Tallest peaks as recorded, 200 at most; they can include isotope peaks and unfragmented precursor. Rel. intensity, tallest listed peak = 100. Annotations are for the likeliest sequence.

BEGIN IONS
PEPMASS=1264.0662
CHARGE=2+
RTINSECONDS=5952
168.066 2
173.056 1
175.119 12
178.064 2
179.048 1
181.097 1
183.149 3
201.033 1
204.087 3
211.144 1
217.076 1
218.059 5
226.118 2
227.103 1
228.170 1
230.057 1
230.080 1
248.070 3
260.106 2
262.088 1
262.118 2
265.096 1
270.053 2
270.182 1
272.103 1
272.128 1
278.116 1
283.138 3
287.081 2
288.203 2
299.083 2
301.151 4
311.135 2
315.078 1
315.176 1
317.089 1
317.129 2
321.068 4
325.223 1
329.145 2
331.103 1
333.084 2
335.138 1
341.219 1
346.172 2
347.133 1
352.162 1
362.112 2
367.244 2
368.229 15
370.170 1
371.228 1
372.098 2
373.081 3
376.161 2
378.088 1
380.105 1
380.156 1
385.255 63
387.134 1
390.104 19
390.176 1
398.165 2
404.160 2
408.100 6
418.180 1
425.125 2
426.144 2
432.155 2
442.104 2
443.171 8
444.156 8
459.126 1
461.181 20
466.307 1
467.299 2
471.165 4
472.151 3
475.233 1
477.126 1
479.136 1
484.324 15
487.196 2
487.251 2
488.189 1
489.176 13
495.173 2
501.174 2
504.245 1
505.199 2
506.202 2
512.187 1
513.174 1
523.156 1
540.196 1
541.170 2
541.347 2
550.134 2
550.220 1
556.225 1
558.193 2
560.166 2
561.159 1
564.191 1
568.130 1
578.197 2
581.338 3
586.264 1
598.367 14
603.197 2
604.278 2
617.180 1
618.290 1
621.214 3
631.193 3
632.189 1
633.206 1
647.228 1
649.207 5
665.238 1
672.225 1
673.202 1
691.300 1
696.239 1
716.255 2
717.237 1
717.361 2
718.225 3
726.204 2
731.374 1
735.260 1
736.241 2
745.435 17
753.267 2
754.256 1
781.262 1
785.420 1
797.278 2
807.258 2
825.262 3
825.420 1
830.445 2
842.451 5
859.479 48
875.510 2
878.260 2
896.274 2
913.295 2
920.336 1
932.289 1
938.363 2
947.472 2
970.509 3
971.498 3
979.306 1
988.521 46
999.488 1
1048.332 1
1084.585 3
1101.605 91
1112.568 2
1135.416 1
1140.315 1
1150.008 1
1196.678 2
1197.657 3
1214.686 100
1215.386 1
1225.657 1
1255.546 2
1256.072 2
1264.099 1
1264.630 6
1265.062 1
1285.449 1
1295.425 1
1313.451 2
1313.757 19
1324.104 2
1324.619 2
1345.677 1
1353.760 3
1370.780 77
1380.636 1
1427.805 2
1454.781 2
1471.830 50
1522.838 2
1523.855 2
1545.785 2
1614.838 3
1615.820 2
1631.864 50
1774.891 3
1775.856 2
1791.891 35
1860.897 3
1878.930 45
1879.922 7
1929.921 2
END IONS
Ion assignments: 175.119 -> y(1) +R | 288.203 -> y(2) +I | 385.255 -> y(3) +P | 484.324 -> y(4) +V | 598.367 -> y(5) +N | 745.435 -> y(6) +F | 859.479 -> y(7) +N | 988.521 -> y(8) +E | 1101.605 -> y(9) +L | 1214.686 -> y(10) +I | 1313.757 -> y(11) +V | 1370.780 -> y(12) +G | 1471.830 -> y(13) +T | 1631.864 -> y(14) +C[Carbamidomethyl] | 1791.891 -> y(15) +C[Carbamidomethyl] | 1878.930 -> y(16) +S | 218.059 -> b(2) +C[Carbamidomethyl]G | 333.084 -> b(3) +N[Deamidated] | 390.104 -> b(4) +G | 489.176 -> b(5) +V | 649.207 -> b(6) +C[Carbamidomethyl] | 736.241 -> b(7) +S | 896.274 -> b(8) +C[Carbamidomethyl] | 367.244 -> y(3)-H2O | 368.229 -> y(3)-NH3 | 467.299 -> y(4)-NH3 | 581.338 -> y(5)-NH3 | 842.451 -> y(7)-NH3 | 970.509 -> y(8)-H2O | 971.498 -> y(8)-NH3 | 1084.585 -> y(9)-NH3 | 1196.678 -> y(10)-H2O | 1197.657 -> y(10)-NH3 | 1353.760 -> y(12)-NH3 | 1614.838 -> y(14)-NH3 | 1860.897 -> y(16)-H2O | 315.078 -> b(3)-H2O | 372.098 -> b(4)-H2O | 373.081 -> b(4)-NH3 | 471.165 -> b(5)-H2O | 472.151 -> b(5)-NH3 | 631.193 -> b(6)-H2O | 718.225 -> b(7)-H2O | 878.260 -> b(8)-H2O | 1140.315 -> b(10)-NH3 | 1295.425 -> b(12)-H2O | 362.112 -> a(4) | 461.181 -> a(5) | 621.214 -> a(6) | 1255.546 -> parent-NH3^2 | 173.056 -> internal-GN[Deamidated] | 183.149 -> internal-PI-CO | 211.144 -> internal-PI | 230.057 -> internal-C[Carbamidomethyl]S-H2O | 248.070 -> internal-C[Carbamidomethyl]S | 260.106 -> internal-VC[Carbamidomethyl] | 262.088 -> internal-C[Carbamidomethyl]T | 262.118 -> internal-NF | 270.182 -> internal-GVI | 317.129 -> internal-GVC[Carbamidomethyl] | 321.068 -> internal-C[Carbamidomethyl]C[Carbamidomethyl] | 329.145 -> internal-GN[Deamidated]GV | 371.228 -> internal-TGVI | 376.161 -> internal-NFN | 404.160 -> internal-GVC[Carbamidomethyl]S | 408.100 -> internal-C[Carbamidomethyl]SC[Carbamidomethyl] | 432.155 -> internal-N[Deamidated]GVC[Carbamidomethyl] | 475.233 -> internal-NFNV | 479.136 -> internal-C[Carbamidomethyl]C[Carbamidomethyl]TG | 504.245 -> internal-LENF | 568.130 -> internal-C[Carbamidomethyl]SC[Carbamidomethyl]C[Carbamidomethyl] | 1879.922 -> y(16) 13C
Potential peptides:
- C[Carbamidomethyl]GN[Deamidated]GVC[Carbamidomethyl]SC[Carbamidomethyl]C[Carbamidomethyl]TGVILENFNVPIR: 99%
Mass error: +2.2 ppm; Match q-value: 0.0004; Protein: DUF4773 domain-containing protein (g.30319, A0A1B6H059); Location: 79-100; Neutral mass: 2526.118 Da; Stretches of unproven order: C1-G2

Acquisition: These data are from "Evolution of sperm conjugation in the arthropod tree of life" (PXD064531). Experimental condition: organism: Cuerna striata; material: spermatostyles (pooled from several males); extract: SDS-PAGE gel slice, in-gel tryptic digest; fraction: gel slice 3. Protease used: trypsin. Spectra from Orbitrap Fusion Lumos.